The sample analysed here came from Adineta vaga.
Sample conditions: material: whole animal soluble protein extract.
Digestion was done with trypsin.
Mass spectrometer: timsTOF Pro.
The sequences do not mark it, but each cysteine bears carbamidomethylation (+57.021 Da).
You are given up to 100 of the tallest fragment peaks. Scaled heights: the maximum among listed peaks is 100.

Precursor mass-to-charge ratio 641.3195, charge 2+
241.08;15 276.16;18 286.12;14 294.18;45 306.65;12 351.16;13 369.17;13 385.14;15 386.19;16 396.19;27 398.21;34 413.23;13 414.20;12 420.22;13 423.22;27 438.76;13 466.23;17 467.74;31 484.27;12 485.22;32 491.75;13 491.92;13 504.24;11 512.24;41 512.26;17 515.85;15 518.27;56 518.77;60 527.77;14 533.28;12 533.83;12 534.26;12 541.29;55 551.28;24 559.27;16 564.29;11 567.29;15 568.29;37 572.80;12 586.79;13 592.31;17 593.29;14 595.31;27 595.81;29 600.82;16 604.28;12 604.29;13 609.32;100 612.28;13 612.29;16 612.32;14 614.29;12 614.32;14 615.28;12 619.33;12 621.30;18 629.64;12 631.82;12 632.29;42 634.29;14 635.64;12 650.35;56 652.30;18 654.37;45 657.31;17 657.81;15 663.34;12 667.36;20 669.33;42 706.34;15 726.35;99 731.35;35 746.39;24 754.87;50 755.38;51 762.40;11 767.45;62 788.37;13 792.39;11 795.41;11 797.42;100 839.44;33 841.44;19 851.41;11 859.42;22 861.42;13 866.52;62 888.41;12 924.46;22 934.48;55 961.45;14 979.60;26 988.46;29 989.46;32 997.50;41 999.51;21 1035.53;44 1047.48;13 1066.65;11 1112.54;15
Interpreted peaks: y2 +FK = 294.18; y3 +E = 423.22; y4 +Q = 551.28; y5 +V = 650.35; y6 +F = 797.42; y7 +H = 934.48; y7++ = 467.74; y8 +T = 1035.53; y8++ = 518.27; b4 = 485.22; b5 +F = 632.29; b6 +V = 731.35; b7 +Q = 859.42; b8 +E = 988.46; y4-H2O = 533.28; y4-NH3 = 534.26; b5-CH4SO = 568.29; b6-CH4SO = 667.36; b8-CH4SO = 924.46; a5 = 604.29; prec-CH4SO++ = 609.32; int(FVQE) = 504.24; int(HFVQ) = 512.26; y8++ M+1 = 518.77; b8 M+1 = 989.46
Possible identities:
1) M(+15.99)VTHFVQEFK (99%)
Modifications: oxidation on M1; Molecular formula: C59H88N14O16S; Calculated monoisotopic mass: 1280.6223 Da; Precursor mass error: +1.6 ppm; Explained intensity: 38%; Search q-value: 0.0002; Stretches of unproven order: M1-V2, F9-K10